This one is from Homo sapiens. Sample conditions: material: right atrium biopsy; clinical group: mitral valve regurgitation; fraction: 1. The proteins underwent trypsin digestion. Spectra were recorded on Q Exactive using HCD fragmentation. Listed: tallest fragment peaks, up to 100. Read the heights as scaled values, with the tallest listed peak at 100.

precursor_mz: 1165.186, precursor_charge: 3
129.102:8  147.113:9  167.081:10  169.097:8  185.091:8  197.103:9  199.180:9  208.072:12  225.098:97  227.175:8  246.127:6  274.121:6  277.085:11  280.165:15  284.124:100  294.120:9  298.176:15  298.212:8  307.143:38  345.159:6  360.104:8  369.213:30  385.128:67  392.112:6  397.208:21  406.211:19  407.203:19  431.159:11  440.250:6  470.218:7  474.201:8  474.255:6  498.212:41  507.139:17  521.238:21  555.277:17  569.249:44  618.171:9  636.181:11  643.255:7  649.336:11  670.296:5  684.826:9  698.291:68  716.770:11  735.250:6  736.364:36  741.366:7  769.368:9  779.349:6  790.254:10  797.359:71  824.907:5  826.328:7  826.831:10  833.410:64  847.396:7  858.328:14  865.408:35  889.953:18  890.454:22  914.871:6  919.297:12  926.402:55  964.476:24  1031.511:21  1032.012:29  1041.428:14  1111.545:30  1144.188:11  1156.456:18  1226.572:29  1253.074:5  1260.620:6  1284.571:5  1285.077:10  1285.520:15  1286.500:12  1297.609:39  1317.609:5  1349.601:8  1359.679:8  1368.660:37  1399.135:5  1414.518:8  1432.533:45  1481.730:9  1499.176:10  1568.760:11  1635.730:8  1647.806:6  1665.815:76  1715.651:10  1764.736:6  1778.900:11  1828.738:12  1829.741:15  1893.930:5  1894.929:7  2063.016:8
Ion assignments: 147.113 -> y1 +K | 307.143 -> y2 +C[+57.0215] | 406.211 -> y3 +V | 521.238 -> y4 +D | 649.336 -> y5 +K | 736.364 -> y6 +S | 865.408 -> y7 +E | 964.476 -> y8 +V | 1111.545 -> y9 +F | 1226.572 -> y10 +D | 1297.609 -> y11 +A | 684.826 -> y12 2+ +A | 1481.730 -> y13 +L | 741.366 -> y13 2+ | 1568.760 -> y14 +S | 1665.815 -> y15 +P | 833.410 -> y15 2+ | 1778.900 -> y16 +L | 889.953 -> y16 2+ | 1893.930 -> y17 +D | 1031.511 -> y19 2+ +PA | 1284.571 -> y23 2+ | 225.098 -> b2 +SH | 385.128 -> b3 +C[+57.0215] | 498.212 -> b4 +I | 569.249 -> b5 +A | 698.291 -> b6 +E | 797.359 -> b7 +V | 926.402 -> b8 +E | 1041.428 -> b9 +N[+0.9840] | 1156.456 -> b10 +D | 643.255 -> b11 2+ +E | 1432.533 -> b12 +M[+15.9949] | 716.770 -> b12 2+ | 1715.651 -> b15 +PAD | 858.328 -> b15 2+ | 1828.738 -> b16 +L | 914.871 -> b16 2+ | 129.102 -> y1-H2O | 847.396 -> y7-H2O | 1647.806 -> y15-H2O | 779.349 -> b7-H2O | 1414.518 -> b12-H2O | 1764.736 -> b16-CH4SO | 197.103 -> a2 | 470.218 -> a4 | 670.296 -> a6 | 769.368 -> a7 | 167.081 -> PS-H2O internal | 169.097 -> PA internal | 185.091 -> PS internal | 246.127 -> C[+57.0215]I-CO internal | 274.121 -> C[+57.0215]I internal | 277.085 -> EM[+15.9949] internal | 280.165 -> LPS-H2O internal | 284.124 -> PAD internal | 298.176 -> LPS internal | 345.159 -> C[+57.0215]IA internal | 360.104 -> EN[+0.9840]D internal | 369.213 -> PSLA internal | 392.112 -> DEM[+15.9949] internal | 397.208 -> PADL internal | 431.159 -> M[+15.9949]PAD internal | 440.250 -> PSLAA internal | 474.201 -> C[+57.0215]IAE internal | 507.139 -> N[+0.9840]DEM[+15.9949] internal | 555.277 -> PSLAAD internal | 890.454 -> y16 2+ M+1 | 1032.012 -> y19 2+ M+1 | 1285.077 -> y23 2+ M+1 | 1829.741 -> b16 M+1 | 1894.929 -> y17 M+1
Best match: SHC[+57.0215]IAEVEN[+0.9840]DEM[+15.9949]PADLPSLAADFVESKDVC[+57.0215]K
Probability correct: 99%
Mods: carbamidomethylation on C3, deamidation on N9, oxidation on M12 and carbamidomethylation on C30; Elemental formula: C146H229N37O56S3; Calculated monoisotopic mass: 3492.5371 Da; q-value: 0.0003; Order not shown by the fragments: S1-H2, P13-A14